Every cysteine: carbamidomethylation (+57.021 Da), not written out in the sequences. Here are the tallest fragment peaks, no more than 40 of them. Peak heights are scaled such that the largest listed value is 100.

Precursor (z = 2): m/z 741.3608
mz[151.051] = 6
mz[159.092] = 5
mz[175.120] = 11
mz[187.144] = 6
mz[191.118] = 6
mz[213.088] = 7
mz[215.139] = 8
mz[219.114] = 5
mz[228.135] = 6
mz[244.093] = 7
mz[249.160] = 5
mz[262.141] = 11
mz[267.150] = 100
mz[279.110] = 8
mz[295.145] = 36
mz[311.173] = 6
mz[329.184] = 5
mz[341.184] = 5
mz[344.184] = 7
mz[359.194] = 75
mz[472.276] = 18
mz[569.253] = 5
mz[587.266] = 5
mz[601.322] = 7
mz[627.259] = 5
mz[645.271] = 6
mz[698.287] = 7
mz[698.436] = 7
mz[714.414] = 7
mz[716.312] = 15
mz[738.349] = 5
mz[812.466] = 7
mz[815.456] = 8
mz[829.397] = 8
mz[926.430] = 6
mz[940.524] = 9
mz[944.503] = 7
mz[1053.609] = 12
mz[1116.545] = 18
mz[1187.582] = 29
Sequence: FFAGDETLEIPDK, 0.99
PTMs: none; Chemical formula: C68H100N14O23; Calculated monoisotopic mass: 1480.7086 Da; Bonds covered: 9 of 12; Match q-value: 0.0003; Protein match: Cytosolic purine 5'-nucleotidase (A0A8R1WL78); Residues: 37-49; Precursor neutral mass: 1480.707 Da
What each peak is: 187.14: internal-TL-CO; 191.12: internal-FA-CO; 213.09: internal-PD; 215.14: internal-TL; 219.11: internal-FA; 244.09: internal-AGD; 262.14: y2; 267.15: a2; 295.15: b2; 341.18: y3-H2O; 344.18: internal-ETL; 359.19: y3; 472.28: y4; 601.32: y5; 714.41: y6; 815.46: y7; 944.50: y8; 1116.55: y10; 1187.58: y11

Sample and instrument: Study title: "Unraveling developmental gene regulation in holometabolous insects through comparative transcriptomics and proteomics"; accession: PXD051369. The sample was taken from Bombyx mori. The sample: material: whole animal; time: pupa, day 3 post-pupation; stage: pupa. Digested with trypsin. Which instrument and fragmentation? Orbitrap Exploris 480 and HCD.